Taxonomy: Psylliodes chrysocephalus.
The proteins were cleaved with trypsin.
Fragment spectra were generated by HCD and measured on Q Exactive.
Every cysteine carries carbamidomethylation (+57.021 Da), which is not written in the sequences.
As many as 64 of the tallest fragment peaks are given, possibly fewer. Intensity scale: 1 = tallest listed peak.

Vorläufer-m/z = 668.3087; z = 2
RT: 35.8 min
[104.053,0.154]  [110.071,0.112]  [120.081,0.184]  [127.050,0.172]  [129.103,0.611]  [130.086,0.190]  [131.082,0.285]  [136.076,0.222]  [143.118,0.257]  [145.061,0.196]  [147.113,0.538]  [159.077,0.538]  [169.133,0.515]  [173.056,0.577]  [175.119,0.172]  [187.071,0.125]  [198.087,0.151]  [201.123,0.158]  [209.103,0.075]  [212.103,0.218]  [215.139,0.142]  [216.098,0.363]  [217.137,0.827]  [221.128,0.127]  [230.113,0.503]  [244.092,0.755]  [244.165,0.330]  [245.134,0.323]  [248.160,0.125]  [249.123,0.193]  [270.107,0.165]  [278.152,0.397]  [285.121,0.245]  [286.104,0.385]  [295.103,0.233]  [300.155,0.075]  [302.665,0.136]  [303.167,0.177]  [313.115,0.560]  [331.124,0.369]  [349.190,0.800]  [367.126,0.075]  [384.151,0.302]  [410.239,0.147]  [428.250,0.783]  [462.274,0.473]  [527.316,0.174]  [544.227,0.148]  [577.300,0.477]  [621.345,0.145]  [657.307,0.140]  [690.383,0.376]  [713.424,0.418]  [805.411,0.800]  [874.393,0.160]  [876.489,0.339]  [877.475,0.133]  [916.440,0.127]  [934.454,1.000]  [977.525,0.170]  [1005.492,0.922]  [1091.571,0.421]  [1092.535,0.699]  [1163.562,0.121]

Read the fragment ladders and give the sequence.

The precursor m/z of 668.3087 at charge 2+ translates to a neutral mass of 1334.603 Da.

Start at 19.018 (water plus a proton) and follow the y series from the C-terminus:
y1 147.113: +128.095 = K
y2 278.152: +131.039 = M
y3 349.190: +71.038 = A
y4 462.274: +113.084 = L/I
y5 577.300: +115.026 = D
y6 690.383: +113.083 = L/I
y7 805.411: +115.028 = D
y8 934.454: +129.043 = E
y9 1005.492: +71.038 = A
y11 1163.562: +158.070 = a gap (could be A + S, or G + T, in either order)
Step from the last y ion to MH+: 172.05 = a gap (could be D + G, in either order)

Series: b; read from: N-terminus; start: a proton (1.007):
b2 173.056: +172.049 = a gap (could be D + G, in either order)
b3 244.092: +71.036 = A
b4 331.124: +87.032 = S

Reading, N- to C-terminus: <gap 172.049>ASAEDLDLAMK (unresolved stretches are given as masses). L = Leu or Ile.

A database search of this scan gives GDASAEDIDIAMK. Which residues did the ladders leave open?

172.049 = GD (calculated 172.048)
Peptide mass: 1334.602 Da (calculated).

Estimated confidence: 99%
Fragment ions: 147.11 is y1; 278.15 is y2; 349.19 is y3; 462.27 is y4; 577.30 is y5; 690.38 is y6; 805.41 is y7; 934.45 is y8; 1005.49 is y9; 1163.56 is y11; 173.06 is b2; 244.09 is b3; 331.12 is b4; 129.10 is y1-H2O; 130.09 is y1-NH3; 916.44 is y8-H2O; 313.12 is b4-H2O; 384.15 is b5-H2O; 145.06 is a2; 216.10 is a3; 131.08 is internal AS-CO; 159.08 is internal AS; 187.07 is internal DA; 212.10 is internal ASA-H2O; 230.11 is internal ASA; 300.16 is internal DIA; 104.05 is M immonium
Further peaks fit a co-eluting peptide: IMNTYSVVPSPK (2+, m/z 668.35): 244.17 is y2; 245.13 is b2; 428.25 is y4; 527.32 is y5; 977.53 is y9; 1091.57 is y10; 1092.54 is b10